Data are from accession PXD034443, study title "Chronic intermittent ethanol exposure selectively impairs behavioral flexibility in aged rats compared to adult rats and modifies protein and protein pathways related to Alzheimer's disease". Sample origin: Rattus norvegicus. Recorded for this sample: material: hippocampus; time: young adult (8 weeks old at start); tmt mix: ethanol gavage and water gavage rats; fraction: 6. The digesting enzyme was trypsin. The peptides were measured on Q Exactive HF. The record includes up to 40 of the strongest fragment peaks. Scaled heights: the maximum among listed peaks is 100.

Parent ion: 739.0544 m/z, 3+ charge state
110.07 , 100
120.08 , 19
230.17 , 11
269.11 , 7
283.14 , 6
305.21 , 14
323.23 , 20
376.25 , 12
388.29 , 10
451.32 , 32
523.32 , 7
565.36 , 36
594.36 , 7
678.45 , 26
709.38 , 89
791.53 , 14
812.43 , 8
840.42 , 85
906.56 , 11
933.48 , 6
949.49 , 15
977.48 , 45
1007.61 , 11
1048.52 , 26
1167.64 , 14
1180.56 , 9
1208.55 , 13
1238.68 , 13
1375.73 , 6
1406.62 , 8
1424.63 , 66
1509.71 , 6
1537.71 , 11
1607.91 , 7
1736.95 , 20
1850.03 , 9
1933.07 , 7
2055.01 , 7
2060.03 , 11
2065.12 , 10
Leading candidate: [TMTpro]-AFADMHAC[Carbamidomethyl]TDLLNK[TMTpro]
How sure: 0.99
Close rivals: none close
Mods: a TMTpro tag on the N-terminus, carbamidomethylation on C8 and a TMTpro tag on K14
Precursor error: -0.4 ppm
Matched intensity: 85%
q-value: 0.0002
Protein: Kelch-like protein 2 (Klhl2, F1LZF0)
Protein's organism: Rattus norvegicus
Observed mass: 2214.141 Da
Peak labels: 110.07 imm(H), 120.08 imm(F), 269.11 internal-MH, 305.21 cleaved tag, 376.25 b1, 451.32 y1, 523.32 b2, 565.36 y2, 594.36 b3, 678.45 y3, 709.38 b4, 791.53 y4, 812.43 a5, 840.42 b5, 906.56 y5, 949.49 a6, 977.48 b6, 1007.61 y6, 1048.52 b7, 1167.64 y7, 1180.56 a8, 1208.55 b8, 1238.68 y8, 1375.73 y9, 1406.62 b10-H2O, 1424.63 b10, 1509.71 a11, 1537.71 b11